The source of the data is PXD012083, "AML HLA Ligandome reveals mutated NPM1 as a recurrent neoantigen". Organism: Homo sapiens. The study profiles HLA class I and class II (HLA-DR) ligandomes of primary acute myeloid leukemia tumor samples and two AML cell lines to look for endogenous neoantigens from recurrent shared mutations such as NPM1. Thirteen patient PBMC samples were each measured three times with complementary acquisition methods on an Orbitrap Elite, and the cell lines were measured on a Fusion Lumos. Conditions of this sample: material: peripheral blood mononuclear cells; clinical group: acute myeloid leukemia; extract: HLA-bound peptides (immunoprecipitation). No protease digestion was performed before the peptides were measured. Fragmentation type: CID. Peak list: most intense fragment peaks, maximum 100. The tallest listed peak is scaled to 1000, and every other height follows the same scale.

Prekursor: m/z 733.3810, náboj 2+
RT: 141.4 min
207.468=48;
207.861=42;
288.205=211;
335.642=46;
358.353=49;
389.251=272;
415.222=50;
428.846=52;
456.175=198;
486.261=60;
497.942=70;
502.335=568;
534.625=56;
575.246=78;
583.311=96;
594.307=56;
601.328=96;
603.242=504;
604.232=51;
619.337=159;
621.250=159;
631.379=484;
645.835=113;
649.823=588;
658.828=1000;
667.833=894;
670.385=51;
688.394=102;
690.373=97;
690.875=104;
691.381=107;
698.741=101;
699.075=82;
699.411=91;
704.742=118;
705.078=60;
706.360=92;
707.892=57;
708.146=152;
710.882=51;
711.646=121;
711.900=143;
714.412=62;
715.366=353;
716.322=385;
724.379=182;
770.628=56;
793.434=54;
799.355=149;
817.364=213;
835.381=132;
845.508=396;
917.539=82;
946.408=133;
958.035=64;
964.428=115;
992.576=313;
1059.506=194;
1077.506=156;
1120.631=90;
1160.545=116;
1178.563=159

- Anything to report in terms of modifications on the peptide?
  No.

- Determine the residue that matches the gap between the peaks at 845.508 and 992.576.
  The step is 147.068; phenylalanine (F) has residue mass 147.068 and matches it.

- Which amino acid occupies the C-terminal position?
  That is leucine or isoleucine (L/I).

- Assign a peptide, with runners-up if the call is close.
  ESEQFLTELTRL
ID confidence: very strong
Next best: -

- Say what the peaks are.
  288.205 [y2], 389.251 [y3], 456.175 [b4-18], 502.335 [y4], 603.242 [b5-18], 604.232 [b5-17], 621.250 [b5], 631.379 [y5], 658.828 [b11-18^2+], 667.833 [b11^2+], 714.412 [y6-18], 716.322 [b6-18], 724.379 [parent-18^2+], 817.364 [b7-18], 835.381 [b7], 845.508 [y7], 946.408 [b8-18], 964.428 [b8], 992.576 [y8], 1059.506 [b9-18], 1077.506 [b9], 1120.631 [y9], 1160.545 [b10-18], 1178.563 [b10]

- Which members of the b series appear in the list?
  b5, b7, b8, b9, b10 and b11.

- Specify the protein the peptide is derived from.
  Signal recognition particle 14 kDa protein (SRP14, P37108), residues 5 to 16.